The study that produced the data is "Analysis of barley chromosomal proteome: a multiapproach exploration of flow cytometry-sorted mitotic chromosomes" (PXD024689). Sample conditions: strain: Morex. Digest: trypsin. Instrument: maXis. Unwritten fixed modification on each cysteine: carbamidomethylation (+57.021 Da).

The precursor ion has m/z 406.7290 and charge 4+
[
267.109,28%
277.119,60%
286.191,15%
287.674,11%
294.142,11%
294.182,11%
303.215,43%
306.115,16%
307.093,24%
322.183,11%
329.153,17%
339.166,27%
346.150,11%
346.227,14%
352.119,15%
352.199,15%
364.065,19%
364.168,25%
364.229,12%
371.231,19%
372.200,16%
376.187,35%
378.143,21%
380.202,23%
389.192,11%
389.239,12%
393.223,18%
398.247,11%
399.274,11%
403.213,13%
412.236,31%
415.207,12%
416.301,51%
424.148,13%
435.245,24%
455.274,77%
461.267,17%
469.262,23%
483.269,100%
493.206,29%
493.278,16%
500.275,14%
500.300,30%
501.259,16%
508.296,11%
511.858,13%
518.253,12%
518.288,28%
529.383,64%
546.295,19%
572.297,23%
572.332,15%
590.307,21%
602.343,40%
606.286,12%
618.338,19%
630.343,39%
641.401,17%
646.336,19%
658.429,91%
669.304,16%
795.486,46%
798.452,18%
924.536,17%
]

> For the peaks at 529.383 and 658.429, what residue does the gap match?
The gap is 129.046, which matches glutamate (E), residue mass 129.043.

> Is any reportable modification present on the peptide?
No modifications to list.

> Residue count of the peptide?
The peptide is 13 residues long.

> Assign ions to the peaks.
y_2 = 303.215 | y_3 = 416.301 | y_4 = 529.383 | y_5 = 658.429 | y_6 = 795.486 | y_6 2+ = 398.247 | y_7 = 924.536 | b_3 = 376.187 | y_2-NH3 = 286.191 | y_3-NH3 = 399.274 | y_5-NH3 = 641.401 | y_6-H2O 2+ = 389.239 | internal-PEHE = 493.206 | internal-HEII = 493.278 | internal-PEHEI = 606.286

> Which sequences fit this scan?
VFEINPEHEIIKR [0.99]

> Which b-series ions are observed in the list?
b3.